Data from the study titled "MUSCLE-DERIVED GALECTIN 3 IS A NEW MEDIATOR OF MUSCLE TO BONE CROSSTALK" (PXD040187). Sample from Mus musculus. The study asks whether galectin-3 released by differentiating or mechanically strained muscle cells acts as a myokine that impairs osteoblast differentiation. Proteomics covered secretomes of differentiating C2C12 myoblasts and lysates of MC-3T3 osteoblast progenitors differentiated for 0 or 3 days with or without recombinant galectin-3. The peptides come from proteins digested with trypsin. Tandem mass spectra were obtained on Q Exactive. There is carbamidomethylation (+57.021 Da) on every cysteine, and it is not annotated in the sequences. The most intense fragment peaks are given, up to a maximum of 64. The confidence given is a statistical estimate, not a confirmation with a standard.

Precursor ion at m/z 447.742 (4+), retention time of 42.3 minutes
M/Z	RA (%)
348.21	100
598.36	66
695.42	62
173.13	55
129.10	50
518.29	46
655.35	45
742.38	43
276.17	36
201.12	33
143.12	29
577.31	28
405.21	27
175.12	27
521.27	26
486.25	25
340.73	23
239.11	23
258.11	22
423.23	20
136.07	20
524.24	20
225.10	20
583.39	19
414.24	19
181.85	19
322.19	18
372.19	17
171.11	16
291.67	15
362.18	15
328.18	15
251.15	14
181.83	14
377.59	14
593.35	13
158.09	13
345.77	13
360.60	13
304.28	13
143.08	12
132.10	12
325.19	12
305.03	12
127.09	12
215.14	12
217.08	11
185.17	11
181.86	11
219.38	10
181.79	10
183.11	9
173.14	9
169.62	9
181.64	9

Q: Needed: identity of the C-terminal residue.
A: That is arginine (R).

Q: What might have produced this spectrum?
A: IAHTPGVAADLSHIETR
How sure: high, 99%

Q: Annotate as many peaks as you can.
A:
175.12 → y1+
276.17 → y2+
405.21 → y3+
518.29 → y4+
655.35 → y5+
328.18 → y5++
742.38 → y6+
521.27 → y9++
322.19 → b3+
423.23 → b4+
577.31 → b6+
158.09 → y1-NH3+
258.11 → int. AAD

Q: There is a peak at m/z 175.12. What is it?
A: mz=175.12; ion=y1+; description=the last residue (R), charge 1+

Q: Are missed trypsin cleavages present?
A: Zero.

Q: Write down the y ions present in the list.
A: y1, y2, y3, y4, y5, y6 and y9.